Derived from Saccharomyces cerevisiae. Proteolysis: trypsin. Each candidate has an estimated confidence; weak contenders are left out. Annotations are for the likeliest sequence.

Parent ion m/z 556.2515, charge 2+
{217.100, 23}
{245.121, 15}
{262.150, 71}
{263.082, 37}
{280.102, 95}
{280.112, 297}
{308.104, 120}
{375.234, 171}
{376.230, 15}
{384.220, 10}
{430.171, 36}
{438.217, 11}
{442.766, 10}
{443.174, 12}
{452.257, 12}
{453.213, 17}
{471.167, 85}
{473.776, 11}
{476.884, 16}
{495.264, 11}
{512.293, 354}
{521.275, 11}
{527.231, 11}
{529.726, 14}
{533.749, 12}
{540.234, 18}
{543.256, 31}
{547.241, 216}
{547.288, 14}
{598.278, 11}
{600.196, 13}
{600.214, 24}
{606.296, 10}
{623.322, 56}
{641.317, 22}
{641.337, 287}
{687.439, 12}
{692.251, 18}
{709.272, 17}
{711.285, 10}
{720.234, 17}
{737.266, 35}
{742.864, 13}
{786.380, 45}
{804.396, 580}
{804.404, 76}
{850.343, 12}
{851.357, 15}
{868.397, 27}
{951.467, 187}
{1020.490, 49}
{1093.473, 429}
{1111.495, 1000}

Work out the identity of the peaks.
y2 +SR 262.15, y3 +L 375.23, y4 +H 512.29, y5 +E 641.34, y6 +Y 804.40, y7 +F 951.47, b2 +C[+57.0215]F 308.10, b3 +Y 471.17, b4 +E 600.21, b5 +H 737.27, b6 +L 850.34, y2-NH3 245.12, y4-NH3 495.26, y5-H2O 623.32, y6-H2O 786.38, a2 280.11, a3 443.17, a5 709.27, p-H2O^2+ 547.24, p 1111.50, int YEH 430.17, int YEHL 543.26

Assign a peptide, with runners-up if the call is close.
{"C[+57.0215]FYEHLSR": "99%"}